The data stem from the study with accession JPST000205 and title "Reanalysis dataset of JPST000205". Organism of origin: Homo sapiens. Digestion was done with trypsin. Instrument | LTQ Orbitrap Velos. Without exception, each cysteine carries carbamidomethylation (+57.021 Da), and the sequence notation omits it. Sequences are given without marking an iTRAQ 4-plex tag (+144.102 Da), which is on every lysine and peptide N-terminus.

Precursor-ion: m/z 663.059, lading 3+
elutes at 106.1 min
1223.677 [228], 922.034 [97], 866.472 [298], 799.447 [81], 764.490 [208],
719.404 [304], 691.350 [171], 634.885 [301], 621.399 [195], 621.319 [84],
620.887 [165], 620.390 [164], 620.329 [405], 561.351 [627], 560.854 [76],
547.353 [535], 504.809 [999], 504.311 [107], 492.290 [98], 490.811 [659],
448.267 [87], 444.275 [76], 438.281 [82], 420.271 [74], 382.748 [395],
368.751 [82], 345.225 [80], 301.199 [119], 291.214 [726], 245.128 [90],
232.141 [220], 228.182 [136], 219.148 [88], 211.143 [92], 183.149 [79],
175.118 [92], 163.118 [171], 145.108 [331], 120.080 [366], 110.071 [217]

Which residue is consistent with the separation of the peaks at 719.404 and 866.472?
That is a gap of 147.068, so it matches phenylalanine (F) (residue mass 147.068).

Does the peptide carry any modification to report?
No.

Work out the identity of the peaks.
291.214	y1 +K
719.404	y5
866.472	y6 +F
1223.677	y9 +PFI
232.141	b1 +S
345.225	b2 +I
492.290	b3 +F
764.490	b4 +K
382.748	b4(2+)
504.809	b6(2+) +PF
561.351	b7(2+) +I
634.885	b8(2+) +F
799.447	b11(2+) +VDD
245.128	int. PF
420.271	int. FK
120.080	Imm-F
145.108	tag ion

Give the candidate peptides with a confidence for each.
  SIFKPFIFVDDVK	99%

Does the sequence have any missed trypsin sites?
The peptide contains none.

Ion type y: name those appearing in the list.
y1, y5, y6 and y9.

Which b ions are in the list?
b1, b2, b3, b4, b6, b7, b8 and b11.